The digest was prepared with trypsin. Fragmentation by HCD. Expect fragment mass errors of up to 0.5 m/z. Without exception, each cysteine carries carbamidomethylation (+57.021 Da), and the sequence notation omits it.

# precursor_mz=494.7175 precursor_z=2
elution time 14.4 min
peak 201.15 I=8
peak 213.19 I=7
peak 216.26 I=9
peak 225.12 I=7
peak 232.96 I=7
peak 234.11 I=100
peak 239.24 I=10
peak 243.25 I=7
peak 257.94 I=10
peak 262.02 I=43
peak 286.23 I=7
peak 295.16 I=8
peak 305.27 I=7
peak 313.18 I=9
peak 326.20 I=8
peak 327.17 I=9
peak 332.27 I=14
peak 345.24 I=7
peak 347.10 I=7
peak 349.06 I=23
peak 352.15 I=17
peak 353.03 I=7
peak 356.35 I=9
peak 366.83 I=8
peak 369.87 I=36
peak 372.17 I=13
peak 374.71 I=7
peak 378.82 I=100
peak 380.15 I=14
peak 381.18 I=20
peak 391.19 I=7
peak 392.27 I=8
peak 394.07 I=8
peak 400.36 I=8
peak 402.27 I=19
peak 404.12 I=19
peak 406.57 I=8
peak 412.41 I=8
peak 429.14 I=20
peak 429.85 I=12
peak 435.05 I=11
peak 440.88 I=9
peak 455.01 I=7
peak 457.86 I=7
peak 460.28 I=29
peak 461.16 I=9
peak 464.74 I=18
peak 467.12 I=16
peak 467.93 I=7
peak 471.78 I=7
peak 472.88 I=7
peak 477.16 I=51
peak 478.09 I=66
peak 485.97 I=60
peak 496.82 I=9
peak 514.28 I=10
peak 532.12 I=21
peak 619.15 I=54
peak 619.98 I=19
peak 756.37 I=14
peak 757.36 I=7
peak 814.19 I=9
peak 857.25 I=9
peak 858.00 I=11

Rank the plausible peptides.
  MTHSQGGDR - 0.99

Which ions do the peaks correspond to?
* 232.96 = b2
* 347.10 = y3
* 369.87 = b3 or y7-H2O++
* 378.82 = y7++
* 404.12 = y4
* 485.97 = p-H2O++
* 532.12 = y5
* 619.15 = y6
* 619.98 = y6 M+1
* 756.37 = y7
* 757.36 = y7 M+1
* 814.19 = b8
* 857.25 = y8